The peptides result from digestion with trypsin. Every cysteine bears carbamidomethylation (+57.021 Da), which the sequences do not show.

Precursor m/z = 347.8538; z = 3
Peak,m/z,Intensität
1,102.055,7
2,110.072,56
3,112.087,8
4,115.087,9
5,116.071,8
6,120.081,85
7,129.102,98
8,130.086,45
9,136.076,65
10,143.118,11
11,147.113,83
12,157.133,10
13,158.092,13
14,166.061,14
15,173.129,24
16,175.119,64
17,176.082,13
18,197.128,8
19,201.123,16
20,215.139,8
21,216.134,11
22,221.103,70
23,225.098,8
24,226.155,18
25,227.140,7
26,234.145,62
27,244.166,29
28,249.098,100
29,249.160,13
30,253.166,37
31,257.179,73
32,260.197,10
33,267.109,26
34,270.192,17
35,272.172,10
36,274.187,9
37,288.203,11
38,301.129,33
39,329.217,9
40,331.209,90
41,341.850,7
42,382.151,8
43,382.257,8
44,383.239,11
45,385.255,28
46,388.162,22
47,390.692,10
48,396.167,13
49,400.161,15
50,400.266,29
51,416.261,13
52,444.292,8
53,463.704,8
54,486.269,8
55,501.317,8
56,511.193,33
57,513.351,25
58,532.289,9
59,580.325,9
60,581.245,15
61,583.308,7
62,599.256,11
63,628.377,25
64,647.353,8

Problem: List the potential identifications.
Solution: EHFDLRPK, 99%

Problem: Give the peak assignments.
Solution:
m/z 249.098: b2-H2O
m/z 129.102: y1-H2O
m/z 120.081: imm F
m/z 147.113: y1
m/z 257.179: y4++
m/z 110.072: imm H
m/z 130.086: y1-NH3
m/z 511.193: b4-H2O
m/z 400.266: y3
m/z 244.166: y2
m/z 267.109: b2
m/z 628.377: y5
m/z 513.351: y4
m/z 226.155: y2-H2O
m/z 270.192: internal-LR
m/z 400.161: internal-HFD
m/z 396.167: b3-H2O
m/z 383.239: y3-NH3
m/z 390.692: b6-H2O++
m/z 532.289: internal-FDLR
m/z 382.257: y3-H2O
m/z 112.087: imm R-NH3
m/z 227.140: y2-NH3
m/z 341.850: precursor-H2O+++
m/z 102.055: a1

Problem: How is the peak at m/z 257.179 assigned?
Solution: The peak at m/z 257.179 is the ion y4++, which here means the last 4 residues (LRPK), charge 2+.